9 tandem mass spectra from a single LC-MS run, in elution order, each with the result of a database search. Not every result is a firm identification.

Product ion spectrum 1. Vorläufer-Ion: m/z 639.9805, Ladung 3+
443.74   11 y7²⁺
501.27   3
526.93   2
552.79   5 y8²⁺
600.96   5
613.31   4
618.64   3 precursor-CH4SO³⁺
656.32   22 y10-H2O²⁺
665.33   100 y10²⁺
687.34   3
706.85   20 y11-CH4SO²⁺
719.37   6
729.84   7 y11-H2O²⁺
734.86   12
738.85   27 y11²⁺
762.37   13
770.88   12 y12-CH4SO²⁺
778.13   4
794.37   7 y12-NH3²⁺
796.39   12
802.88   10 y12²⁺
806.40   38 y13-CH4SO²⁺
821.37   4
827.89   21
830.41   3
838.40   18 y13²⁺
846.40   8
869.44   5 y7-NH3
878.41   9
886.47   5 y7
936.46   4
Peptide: ELAQM(+15.99)PQW(+31.99)SEERPLR
Probability: 40%
Close rivals: none of these (60%)

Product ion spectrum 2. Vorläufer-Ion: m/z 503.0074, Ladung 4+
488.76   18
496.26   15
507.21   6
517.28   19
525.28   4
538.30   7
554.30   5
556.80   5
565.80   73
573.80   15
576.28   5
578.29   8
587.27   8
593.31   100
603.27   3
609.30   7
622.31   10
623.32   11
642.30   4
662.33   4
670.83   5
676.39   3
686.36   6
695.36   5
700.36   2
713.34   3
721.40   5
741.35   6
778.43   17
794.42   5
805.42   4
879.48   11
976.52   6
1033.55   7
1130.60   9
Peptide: not identified

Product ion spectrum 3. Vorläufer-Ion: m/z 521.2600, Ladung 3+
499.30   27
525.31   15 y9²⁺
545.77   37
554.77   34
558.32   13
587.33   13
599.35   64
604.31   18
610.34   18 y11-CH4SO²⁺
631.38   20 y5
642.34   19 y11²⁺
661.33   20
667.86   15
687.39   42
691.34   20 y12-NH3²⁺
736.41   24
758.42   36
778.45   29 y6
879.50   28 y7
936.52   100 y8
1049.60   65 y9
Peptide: YDSM(+15.99)LGTFK(+57.02)AEVK
Probability: 60%
Close rivals: YDSM(+15.99)LGTFKAE(+57.02)VK (5%); YDSM(+15.99)LGTFKAEVK(+57.02) (5%); none of these (30%)

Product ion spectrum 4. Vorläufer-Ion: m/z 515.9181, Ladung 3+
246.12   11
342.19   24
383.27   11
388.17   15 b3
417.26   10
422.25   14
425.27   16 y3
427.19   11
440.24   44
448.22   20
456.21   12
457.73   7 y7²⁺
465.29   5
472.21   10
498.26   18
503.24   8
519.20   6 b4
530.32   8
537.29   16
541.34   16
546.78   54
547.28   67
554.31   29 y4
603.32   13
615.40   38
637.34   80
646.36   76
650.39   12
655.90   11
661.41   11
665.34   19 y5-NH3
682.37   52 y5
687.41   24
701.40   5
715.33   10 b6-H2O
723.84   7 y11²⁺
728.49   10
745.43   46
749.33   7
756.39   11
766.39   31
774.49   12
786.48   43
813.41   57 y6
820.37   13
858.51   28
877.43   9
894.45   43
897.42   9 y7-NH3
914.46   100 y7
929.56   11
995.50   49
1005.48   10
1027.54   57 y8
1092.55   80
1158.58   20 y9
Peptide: VC(+71.04)NMLTMQELHR
Probability: 70%
Close rivals: none of these (30%)

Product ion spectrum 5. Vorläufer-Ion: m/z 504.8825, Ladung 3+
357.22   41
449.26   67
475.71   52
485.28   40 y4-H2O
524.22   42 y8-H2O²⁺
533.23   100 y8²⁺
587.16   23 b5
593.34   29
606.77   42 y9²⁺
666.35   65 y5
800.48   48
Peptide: ANDFDLM(+15.99)YEQVK, carrying an aluminium ion in place of three protons (+23.958 Da) at an undetermined site
Probability: 40%
Close rivals: none of these (60%)

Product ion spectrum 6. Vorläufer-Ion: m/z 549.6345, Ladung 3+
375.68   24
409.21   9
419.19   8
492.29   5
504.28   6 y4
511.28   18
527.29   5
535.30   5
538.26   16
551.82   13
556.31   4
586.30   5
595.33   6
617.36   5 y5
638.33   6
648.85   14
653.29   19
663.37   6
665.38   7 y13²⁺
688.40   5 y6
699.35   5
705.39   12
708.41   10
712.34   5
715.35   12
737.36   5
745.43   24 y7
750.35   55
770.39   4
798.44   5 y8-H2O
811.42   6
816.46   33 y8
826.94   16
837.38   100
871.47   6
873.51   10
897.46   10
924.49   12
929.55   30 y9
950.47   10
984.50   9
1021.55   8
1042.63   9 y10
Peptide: GTASASEILAGALKDNK with an M+1 precursor
Probability: 99%
Close rivals: none in contention
PTMs: none

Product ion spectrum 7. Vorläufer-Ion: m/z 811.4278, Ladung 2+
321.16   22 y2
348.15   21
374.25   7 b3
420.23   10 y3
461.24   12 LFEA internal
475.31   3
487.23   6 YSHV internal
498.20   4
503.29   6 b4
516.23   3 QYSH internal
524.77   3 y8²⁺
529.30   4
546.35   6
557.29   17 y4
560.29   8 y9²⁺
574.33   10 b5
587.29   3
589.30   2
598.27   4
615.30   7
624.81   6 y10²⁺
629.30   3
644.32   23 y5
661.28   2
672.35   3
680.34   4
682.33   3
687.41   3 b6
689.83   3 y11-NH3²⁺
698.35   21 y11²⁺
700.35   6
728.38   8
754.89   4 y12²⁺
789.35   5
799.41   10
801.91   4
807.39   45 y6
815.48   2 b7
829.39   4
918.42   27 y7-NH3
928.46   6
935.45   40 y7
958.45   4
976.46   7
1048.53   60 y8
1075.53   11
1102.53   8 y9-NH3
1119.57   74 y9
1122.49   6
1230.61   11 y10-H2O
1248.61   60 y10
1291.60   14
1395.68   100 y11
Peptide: LLFEALQYSHVC(+71.04)K
Probability: 75%
Close rivals: none of these (25%)

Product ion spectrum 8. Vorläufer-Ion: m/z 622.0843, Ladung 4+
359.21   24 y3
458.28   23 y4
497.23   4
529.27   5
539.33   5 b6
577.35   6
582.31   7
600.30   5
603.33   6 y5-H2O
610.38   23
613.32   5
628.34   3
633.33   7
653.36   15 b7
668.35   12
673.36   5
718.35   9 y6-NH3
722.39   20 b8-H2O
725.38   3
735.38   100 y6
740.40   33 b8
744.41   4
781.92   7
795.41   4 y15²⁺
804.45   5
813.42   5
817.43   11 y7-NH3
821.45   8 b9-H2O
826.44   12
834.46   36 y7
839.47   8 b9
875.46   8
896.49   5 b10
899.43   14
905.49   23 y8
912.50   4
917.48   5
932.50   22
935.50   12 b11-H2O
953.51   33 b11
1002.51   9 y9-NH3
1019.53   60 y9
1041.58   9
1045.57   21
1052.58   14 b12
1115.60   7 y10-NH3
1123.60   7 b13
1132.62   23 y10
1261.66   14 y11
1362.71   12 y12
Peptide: APLGSLNSVGGVATEINAVNYVSPR
Probability: 98%
Close rivals: none in contention
PTMs: none
Protein: Photosystem II CP43 reaction center protein (psbC, P56778)
Protein positions: 399-423
Cleavage: one end was not made by the enzyme

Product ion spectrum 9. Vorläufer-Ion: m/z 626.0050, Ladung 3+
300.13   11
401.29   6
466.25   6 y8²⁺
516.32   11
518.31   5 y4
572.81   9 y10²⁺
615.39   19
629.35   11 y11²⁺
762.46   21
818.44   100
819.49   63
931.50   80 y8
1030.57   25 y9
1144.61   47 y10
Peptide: DLATAFLNVLGNEK(+57.02)ASR
Probability: 35%
Close rivals: none of these (65%)

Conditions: Taxon: Arabidopsis thaliana. Sample conditions: strain: Col-0; time: 2.5 weeks growth; medium: soil, 16 hour photoperiod. Proteins were digested with trypsin. Spectra were acquired on Q Exactive.